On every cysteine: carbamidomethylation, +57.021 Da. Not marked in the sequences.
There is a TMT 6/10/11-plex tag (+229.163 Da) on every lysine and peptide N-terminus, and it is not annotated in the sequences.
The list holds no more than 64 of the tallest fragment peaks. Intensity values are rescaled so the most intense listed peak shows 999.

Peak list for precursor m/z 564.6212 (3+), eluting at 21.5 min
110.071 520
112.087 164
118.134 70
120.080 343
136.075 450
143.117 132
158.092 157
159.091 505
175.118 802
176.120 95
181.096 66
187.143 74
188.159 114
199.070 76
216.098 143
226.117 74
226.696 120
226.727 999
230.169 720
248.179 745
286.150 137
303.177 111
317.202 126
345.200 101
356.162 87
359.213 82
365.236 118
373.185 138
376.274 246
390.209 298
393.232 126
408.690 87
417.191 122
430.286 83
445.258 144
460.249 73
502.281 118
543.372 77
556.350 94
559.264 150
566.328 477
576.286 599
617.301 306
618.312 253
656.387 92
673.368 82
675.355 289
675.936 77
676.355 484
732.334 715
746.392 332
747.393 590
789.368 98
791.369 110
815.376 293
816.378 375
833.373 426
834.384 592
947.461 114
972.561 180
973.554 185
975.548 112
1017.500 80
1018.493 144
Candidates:
1. SQGDDTLAVWSQR [secure, 99%]
Mods: only the fixed ones
Elemental formula: C69[13C]4H115N20[15N]O25
Precursor error: -3.5 ppm
Intensity explained: 44%
Bond coverage: 12 of 12
Precursor neutral mass: 1690.842 Da
Fragment ions:
110.071 520 ?
112.087 164 imm(R-NH3)
118.134 70 ?
120.080 343 ?
136.075 450 ?
143.117 132 ?
158.092 157 y1-NH3
159.091 505 imm(W)
175.118 802 y1
176.120 95 y1 isotope
181.096 66 ?
187.143 74 ?
188.159 114 ?
199.070 76 ?
216.098 143 ?
226.117 74 ?
226.696 120 ?
226.727 999 ?
230.169 720 tag ion
248.179 745 ?
286.150 137 y2-NH3
303.177 111 y2
317.202 126 b1
345.200 101 ?
356.162 87 ?
359.213 82 ?
365.236 118 ?
373.185 138 y3-NH3
376.274 246 ?
390.209 298 y3
393.232 126 ?
408.690 87 ?
417.191 122 ?
430.286 83 ?
445.258 144 b2
460.249 73 ?
502.281 118 b3
543.372 77 ?
556.350 94 ?
559.264 150 y4-NH3
566.328 477 ?
576.286 599 y4
617.301 306 b4
618.312 253 b4 isotope
656.387 92 ?
673.368 82 ?
675.355 289 y5
675.936 77 ?
676.355 484 ?
732.334 715 b5
746.392 332 y6
747.393 590 ?
789.368 98 ?
791.369 110 ?
815.376 293 b6-H2O
816.378 375 ?
833.373 426 b6
834.384 592 ?
947.461 114 ?
972.561 180 ?
973.554 185 ?
975.548 112 ?
1017.500 80 b8
1018.493 144 ?

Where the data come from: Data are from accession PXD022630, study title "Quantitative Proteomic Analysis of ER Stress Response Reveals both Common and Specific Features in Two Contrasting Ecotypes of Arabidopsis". Source species: Arabidopsis thaliana. The study compares the proteome response to endoplasmic reticulum stress, induced by tunicamycin, in seedlings of two Arabidopsis ecotypes (Col and Ler) differing in stress sensitivity, with a bzip28 bzip60 double mutant in the Col background as a further control. Untreated and treated seedlings were analysed in three biological replicates using TMT isobaric labelling, so each run holds a mix of conditions. Recorded for this sample: material: whole seedlings. The protease here was trypsin. Spectra from Q Exactive, fragmentation method HCD.